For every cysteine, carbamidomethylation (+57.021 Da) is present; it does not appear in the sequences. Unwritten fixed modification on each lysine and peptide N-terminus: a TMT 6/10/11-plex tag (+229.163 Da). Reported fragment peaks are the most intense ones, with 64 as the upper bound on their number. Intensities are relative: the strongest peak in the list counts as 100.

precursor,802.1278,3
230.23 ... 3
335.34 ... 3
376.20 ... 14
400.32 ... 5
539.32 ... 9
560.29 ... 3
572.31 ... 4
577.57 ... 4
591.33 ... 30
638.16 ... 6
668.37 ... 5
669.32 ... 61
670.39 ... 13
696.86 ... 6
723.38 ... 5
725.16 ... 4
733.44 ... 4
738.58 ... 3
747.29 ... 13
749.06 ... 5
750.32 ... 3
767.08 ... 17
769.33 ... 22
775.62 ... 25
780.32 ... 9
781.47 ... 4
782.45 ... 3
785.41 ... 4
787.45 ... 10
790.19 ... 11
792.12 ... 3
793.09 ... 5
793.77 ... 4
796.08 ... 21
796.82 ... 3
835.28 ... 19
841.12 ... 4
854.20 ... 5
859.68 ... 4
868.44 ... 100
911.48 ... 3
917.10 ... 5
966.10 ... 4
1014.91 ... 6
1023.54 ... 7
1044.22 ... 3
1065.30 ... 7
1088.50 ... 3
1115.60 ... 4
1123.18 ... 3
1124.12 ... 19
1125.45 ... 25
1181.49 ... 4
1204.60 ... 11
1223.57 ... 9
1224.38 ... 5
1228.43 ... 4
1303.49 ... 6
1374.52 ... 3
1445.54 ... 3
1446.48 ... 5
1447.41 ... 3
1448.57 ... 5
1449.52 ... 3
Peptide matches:
* ESNYTKPGGTLEPPVK (prob. 0.99)
PTMs: only the fixed ones; Elemental formula: C100[13C]12H181N22[15N]3O32; Matched intensity: 52%; Cleavages seen: 10 of 15; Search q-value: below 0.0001; Protein: Deaminated glutathione amidase (Nit1, Q8VDK1); Residues: 173-188; Taxon: Mus musculus; Measured neutral mass: 2403.362 Da; Order taken from the database: S2-N3, T5-K6, P7-G8, L11-E12, P14-V15
Marked peaks: b12^2+ 868.44, y4 669.32, b6^2+ 591.33, precursor-18^3+ 796.08, y1 376.20, b10^2+ 747.29, y4 M+1 670.39, y5-18 780.32, y10 1223.57, y15^2+ 1023.54, b9^2+ 696.86, y10 M+1 1224.38, b4 723.38, b8^2+ 668.37, b13^2+ 917.10, b6 1181.49, y5-18 M+1 781.47, y3 572.31, y4^2+ 335.34, y6 911.48, b3 560.29

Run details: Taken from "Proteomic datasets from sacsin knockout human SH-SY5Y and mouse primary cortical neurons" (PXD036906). Taxon: Mus musculus. Cleavage enzyme: trypsin. Fragment ions were generated by CID. Fragment m/z values are accurate only to about 0.5.